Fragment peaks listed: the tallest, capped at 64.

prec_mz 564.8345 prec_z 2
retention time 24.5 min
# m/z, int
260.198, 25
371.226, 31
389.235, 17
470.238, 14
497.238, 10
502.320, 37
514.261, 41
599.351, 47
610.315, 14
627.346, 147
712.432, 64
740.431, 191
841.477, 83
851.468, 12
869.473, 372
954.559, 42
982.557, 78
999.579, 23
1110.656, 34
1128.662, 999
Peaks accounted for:
y2: 260.198
y3: 389.235
y4: 502.320
b4: 514.261
b5: 627.346
b6: 740.431
b7: 869.473
b8: 982.557
y3-H2O: 371.226
b4-NH3: 497.238
b5-NH3: 610.315
b7-H2O: 851.468
a5: 599.351
a6: 712.432
a7: 841.477
a8: 954.559
parent: 1128.662
Best candidate: (fo)-SRLELLELK (more likely than not); or GEAQKLLELK (less likely); or S(fo)RLELLELK (less likely)

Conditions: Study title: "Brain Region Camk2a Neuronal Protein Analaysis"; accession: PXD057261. Organism(s): Mus musculus. Sample details: extract: BONCAT-labelled protein enrichment (DBCO beads). Digestion: trypsin. The mass spectrometer used for acquisition was timsTOF Pro.